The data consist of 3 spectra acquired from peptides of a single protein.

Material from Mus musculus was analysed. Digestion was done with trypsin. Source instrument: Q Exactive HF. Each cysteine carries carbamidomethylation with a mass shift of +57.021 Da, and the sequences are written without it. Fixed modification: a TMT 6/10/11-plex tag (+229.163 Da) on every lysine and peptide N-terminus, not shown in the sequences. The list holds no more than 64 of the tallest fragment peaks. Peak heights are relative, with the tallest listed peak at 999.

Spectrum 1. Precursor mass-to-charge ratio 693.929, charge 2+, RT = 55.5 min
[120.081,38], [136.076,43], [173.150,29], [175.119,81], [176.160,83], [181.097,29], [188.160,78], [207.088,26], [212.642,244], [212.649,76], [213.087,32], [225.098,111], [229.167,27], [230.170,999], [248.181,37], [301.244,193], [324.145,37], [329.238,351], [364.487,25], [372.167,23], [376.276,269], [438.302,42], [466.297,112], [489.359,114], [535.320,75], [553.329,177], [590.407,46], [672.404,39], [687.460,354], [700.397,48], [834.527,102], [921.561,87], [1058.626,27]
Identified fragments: 120.08 = immonium F | 207.09 = int(HS-H2O) | 225.10 = int(HS) | 230.17 = tag ion | 301.24 = a1+ | 329.24 = b1+ | 372.17 = int(HSF) | 376.28 = y1+ | 438.30 = a2+ | 466.30 = b2+ | 489.36 = y2+ | 535.32 = b3-H2O+ | 553.33 = b3+ | 590.41 = y3+ | 672.40 = a4+ | 687.46 = y4+ | 700.40 = b4+ | 834.53 = y5+ | 921.56 = y6+ | 1058.63 = y7+
Sequence: VHSFPTLK (confidence 99%)

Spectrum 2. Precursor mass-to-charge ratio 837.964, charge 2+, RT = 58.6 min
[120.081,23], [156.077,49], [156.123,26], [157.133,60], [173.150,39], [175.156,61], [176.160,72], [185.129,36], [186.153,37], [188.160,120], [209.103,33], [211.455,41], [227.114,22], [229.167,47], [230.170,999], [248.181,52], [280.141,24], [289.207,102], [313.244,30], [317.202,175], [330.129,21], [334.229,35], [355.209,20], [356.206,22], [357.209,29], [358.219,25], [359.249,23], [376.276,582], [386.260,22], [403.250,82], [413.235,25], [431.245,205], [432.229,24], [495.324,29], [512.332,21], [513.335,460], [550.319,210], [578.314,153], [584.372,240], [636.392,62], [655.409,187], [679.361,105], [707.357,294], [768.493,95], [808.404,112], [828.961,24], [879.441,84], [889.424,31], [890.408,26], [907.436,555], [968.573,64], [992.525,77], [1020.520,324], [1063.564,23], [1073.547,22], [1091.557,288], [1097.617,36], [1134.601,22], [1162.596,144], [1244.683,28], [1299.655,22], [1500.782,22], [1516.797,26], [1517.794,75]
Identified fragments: 120.08 = immonium F | 157.13 = int(AL-CO) | 185.13 = int(AL) | 209.10 = int(AH) | 230.17 = tag ion | 280.14 = int(AAH) | 289.21 = a1+ | 317.20 = b1+ | 330.13 = int(EEA) | 359.25 = y1-NH3+ | 376.28 = y1+ | 403.25 = a2+ | 413.24 = b2-H2O+ | 431.25 = b2+ | 495.32 = y2-H2O+ | 513.34 = y2+ | 550.32 = a3+ | 578.31 = b3+ | 584.37 = y3+ | 655.41 = y4+ | 679.36 = a4+ | 707.36 = b4+ | 768.49 = y5+ | 828.96 = p-H2O++ | 879.44 = a6+ | 889.42 = b6-H2O+ | 890.41 = b6-NH3+ | 907.44 = b6+ | 968.57 = y7+ | 992.53 = a7+ | 1020.52 = b7+ | 1063.56 = a8+ | 1073.55 = b8-H2O+ | 1091.56 = b8+ | 1097.62 = y8+ | 1134.60 = a9+ | 1162.60 = b9+ | 1244.68 = y9+ | 1299.66 = b10+
Sequence: SNFEEALAAHK (confidence 99%)

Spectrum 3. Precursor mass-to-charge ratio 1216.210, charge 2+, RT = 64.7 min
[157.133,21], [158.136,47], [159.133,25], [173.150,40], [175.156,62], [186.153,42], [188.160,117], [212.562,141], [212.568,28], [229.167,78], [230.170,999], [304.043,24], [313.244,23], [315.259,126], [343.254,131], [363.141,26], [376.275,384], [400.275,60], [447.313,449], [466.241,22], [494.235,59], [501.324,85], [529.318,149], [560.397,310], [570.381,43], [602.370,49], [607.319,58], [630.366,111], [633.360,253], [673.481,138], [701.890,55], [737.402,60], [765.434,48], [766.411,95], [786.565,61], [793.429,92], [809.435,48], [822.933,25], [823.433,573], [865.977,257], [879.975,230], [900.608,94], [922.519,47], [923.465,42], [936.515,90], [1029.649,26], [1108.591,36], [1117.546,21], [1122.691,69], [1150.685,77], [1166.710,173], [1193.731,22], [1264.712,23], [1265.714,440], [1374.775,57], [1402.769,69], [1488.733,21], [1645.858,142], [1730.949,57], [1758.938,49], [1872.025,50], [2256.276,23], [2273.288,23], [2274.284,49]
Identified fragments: 230.17 = tag ion | 315.26 = a1+ | 343.25 = b1+ | 376.28 = y1+ | 400.28 = b2+ | 447.31 = y2+ | 494.24 = int(HENI) | 501.32 = a3+ | 529.32 = b3+ | 560.40 = y3+ | 602.37 = a4+ | 630.37 = b4+ | 633.36 = b7++ | 673.48 = y4+ | 701.89 = b8++ | 737.40 = int(TYKD) | 765.43 = a5+ | 766.41 = b9++ | 786.57 = y5+ | 793.43 = b5+ | 823.43 = b10++ | 879.98 = b11++ | 900.61 = y6+ | 936.52 = b12++ | 1029.65 = y7+ | 1122.69 = a6+ | 1150.69 = b6+ | 1166.71 = y8+ | 1264.71 = y9-NH3+ | 1265.71 = b7+ | 1374.78 = a8+ | 1402.77 = b8+ | 1645.86 = b10+ | 1730.95 = a11+ | 1758.94 = b11+ | 1872.03 = b12+
Sequence: LGETYKDHENIIIAK (confidence 99%)

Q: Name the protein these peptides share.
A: Protein disulfide-isomerase (P4hb, P09103).

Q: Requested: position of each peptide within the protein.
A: SNFEEALAAHK (34-44), LGETYKDHENIIIAK (412-426), VHSFPTLK (439-446).

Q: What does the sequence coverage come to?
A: Of 509 residues, they cover 34 (7%).